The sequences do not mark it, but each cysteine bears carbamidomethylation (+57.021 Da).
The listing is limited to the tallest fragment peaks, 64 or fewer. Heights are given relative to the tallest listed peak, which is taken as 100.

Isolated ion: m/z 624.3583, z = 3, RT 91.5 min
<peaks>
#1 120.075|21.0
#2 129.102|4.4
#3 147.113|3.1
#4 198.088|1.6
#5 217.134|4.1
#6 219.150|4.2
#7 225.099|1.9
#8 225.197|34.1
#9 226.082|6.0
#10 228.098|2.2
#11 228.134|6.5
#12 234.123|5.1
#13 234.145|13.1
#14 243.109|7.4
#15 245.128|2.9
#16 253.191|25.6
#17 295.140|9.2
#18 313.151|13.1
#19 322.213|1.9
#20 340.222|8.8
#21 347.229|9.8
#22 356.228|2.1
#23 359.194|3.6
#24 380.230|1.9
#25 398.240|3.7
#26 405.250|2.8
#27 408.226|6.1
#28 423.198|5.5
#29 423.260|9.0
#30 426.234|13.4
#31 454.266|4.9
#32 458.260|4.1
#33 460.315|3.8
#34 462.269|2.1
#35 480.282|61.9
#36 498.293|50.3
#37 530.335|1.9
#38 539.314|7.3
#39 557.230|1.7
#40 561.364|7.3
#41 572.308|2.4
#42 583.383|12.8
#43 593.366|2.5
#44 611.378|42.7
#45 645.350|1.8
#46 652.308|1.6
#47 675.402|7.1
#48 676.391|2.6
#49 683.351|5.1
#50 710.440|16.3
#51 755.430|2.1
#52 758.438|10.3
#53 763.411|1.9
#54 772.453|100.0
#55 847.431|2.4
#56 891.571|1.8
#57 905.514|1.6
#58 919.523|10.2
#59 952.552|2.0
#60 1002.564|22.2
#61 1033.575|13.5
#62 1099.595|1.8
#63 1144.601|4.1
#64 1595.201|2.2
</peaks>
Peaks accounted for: 147.113 [y1]; 234.145 [y2]; 347.229 [y3]; 460.315 [y4]; 561.364 [y5]; 675.402 [y6]; 772.453 [y7]; 919.523 [y8]; 1033.575 [y9]; 253.191 [b2]; 340.222 [b3]; 498.293 [b5]; 611.378 [b6]; 710.440 [b7]; 952.552 [b9]; 129.102 [y1-H2O]; 755.430 [y7-NH3]; 1144.601 [y10-NH3]; 572.308 [y10-H2O(2+)]; 322.213 [b3-H2O]; 423.260 [b4-H2O]; 480.282 [b5-H2O]; 593.366 [b6-H2O]; 225.197 [a2]; 583.383 [a6]; 217.134 [int. FP-CO]; 228.134 [int. VQ]; 243.109 [int. QN]; 245.128 [int. FP]; 295.140 [int. PNT-H2O]; 313.151 [int. PNT]; 359.194 [int. LSTG]; 398.240 [int. GLVQ]; 426.234 [int. PNTI]
Likeliest peptide: [+26.0157]-LLSTGLVQNFPNTIISK
Match confidence: very likely
Modified residues: an acetaldehyde adduct on the N-terminus
Calculated monoisotopic mass: 1870.0564 Da
Explained intensity: 79%
Order not fixed by the main ion series: L1-L2, T4-G5

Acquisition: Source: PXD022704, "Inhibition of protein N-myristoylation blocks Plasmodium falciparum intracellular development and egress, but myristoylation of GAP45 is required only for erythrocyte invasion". Sample: Plasmodium falciparum 3D7. Sample conditions: strain: 3D7; material: schizont-stage parasites (saponin-lysed infected erythrocytes); treatment: vehicle (DMSO); time: 11 hours labelling, 34 to 45 hours post-invasion; medium: RPMI 1640 with Albumax II; extract: YnMyr-labelled proteins, neutravidin enriched. enzyme=trypsin. The mass spectrometer used for acquisition was Q Exactive.